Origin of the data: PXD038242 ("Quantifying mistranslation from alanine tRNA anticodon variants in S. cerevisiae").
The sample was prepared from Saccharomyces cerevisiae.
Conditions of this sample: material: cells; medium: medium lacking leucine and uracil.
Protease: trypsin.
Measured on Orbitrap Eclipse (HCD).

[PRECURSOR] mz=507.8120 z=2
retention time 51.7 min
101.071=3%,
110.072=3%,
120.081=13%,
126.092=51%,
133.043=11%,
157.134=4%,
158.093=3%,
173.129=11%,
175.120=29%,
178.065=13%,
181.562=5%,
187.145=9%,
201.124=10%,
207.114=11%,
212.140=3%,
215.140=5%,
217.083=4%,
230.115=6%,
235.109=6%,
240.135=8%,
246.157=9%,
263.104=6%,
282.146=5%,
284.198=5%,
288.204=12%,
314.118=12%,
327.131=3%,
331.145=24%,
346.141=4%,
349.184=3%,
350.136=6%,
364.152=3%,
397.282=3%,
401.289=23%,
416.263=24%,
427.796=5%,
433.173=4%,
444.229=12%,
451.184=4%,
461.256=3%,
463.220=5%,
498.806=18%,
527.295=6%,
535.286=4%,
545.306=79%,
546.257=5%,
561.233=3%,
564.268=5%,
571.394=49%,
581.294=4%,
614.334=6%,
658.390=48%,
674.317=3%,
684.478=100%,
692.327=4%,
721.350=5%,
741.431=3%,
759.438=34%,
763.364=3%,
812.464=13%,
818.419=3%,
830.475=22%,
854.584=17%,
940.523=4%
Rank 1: C[Carbamidomethyl]K[Acetyl]LK[Acetyl]LLR (confidence 0.90)
Modified residues: carbamidomethylation on C1, acetylation on K2 and acetylation on K4; Monoisotopic mass: 1013.6056 Da; Taxon: Saccharomyces cerevisiae
Fragment ions: 175.120 is y1; 288.204 is y2; 401.289 is y3; 571.394 is y4; 684.478 is y5; 854.584 is y6; 427.796 is y6²⁺; 331.145 is b2; 444.229 is b3; 614.334 is b4; 158.093 is y1-NH3; 314.118 is b2-NH3; 133.043 is a1; 498.806 is p-H2O²⁺; 397.282 is LK[Acetyl]L internal; 126.092 is Imm-K(ac)-NH3